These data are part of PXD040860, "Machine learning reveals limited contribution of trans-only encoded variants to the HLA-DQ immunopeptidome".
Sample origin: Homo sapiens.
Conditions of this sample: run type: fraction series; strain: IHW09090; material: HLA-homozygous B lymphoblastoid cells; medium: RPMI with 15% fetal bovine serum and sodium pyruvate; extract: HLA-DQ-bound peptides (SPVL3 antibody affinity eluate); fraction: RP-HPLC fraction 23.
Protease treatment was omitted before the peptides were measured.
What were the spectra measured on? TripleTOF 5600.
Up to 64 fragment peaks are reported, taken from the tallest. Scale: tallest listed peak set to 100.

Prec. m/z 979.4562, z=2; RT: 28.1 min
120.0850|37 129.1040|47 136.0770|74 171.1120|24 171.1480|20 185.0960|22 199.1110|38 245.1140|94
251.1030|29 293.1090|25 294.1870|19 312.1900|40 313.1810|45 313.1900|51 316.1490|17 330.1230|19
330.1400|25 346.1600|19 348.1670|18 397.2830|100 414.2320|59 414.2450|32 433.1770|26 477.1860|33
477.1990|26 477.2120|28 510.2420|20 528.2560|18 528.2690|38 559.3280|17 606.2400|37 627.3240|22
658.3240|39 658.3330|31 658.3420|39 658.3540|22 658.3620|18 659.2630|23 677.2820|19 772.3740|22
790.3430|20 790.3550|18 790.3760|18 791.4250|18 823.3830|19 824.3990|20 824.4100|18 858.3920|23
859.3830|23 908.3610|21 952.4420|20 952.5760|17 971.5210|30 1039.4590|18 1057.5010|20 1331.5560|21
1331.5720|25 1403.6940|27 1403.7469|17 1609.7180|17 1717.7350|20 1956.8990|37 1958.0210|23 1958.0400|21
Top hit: TPISEVYESEKDEDGFL
Chance of being right: 0.90
PTMs: none
Calculated monoisotopic mass: 1956.8840 Da
Explained intensity: 21%
Order not shown by the fragments: T1-P2, S4-E5, Y7-E8, K11-L17
Peak assignments:
* 136.0770 = imm Y
* 171.1120 = a2
* 199.1110 = b2
* 294.1870 = b3-H2O
* 312.1900 = b3
* 316.1490 = internal SEV
* 528.2690 = b5
* 627.3240 = b6
* 677.2820 = y6-H2O
* 772.3740 = b7-H2O
* 823.3830 = y7
* 952.4420 = y8
* 1039.4590 = y9
* 1331.5560 = y11